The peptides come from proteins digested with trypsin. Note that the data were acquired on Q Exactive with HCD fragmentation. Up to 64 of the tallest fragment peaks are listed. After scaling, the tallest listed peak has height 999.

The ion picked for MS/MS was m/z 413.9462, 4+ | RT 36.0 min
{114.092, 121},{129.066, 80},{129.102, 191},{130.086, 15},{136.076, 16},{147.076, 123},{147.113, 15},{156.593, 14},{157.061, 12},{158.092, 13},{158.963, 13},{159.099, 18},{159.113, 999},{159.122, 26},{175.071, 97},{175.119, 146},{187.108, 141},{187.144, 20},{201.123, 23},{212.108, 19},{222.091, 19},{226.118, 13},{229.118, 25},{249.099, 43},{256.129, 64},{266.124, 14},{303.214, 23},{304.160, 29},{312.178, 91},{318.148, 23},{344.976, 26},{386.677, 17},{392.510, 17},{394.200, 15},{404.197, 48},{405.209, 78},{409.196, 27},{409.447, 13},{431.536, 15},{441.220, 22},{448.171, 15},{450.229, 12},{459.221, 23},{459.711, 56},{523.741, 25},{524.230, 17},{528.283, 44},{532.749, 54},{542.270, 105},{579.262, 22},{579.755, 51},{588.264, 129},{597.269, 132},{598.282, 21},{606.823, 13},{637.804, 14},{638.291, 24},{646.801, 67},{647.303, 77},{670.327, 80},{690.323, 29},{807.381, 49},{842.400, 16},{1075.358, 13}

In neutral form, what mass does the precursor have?
It comes to 1651.756 Da, via (m/z − 1.00728) × 4.

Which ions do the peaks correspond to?
y1 +R 175.119, y2 +E 304.160, y3 +T 405.209, y4 +H 542.270, y5 +Q 670.327, y6 +H 807.381, y6++ 404.197, y8++ +EQ 532.749, y9++ +E 597.269, y10++ +V 646.801, y10+++ 431.536, y11++ +S 690.323, b2 +SV 187.108, y1-NH3 158.092, y7-H2O++ 459.221, y7-NH3++ 459.711, y8-H2O++ 523.741, y8-NH3++ 524.230, y9-H2O++ 588.264, y10-H2O++ 637.804, y10-NH3++ 638.291, b3-H2O 256.129, a2 159.113, precursor-H2O++++ 409.447, int(SS-CO) 147.076, int(SS-H2O) 157.061, int(SS) 175.071, int(VE-CO) 201.123, int(VE) 229.118, int(QH) 266.124, y10++ isotope 647.303

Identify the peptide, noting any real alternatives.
{"SVSSVEEQHQHTER": 0.99}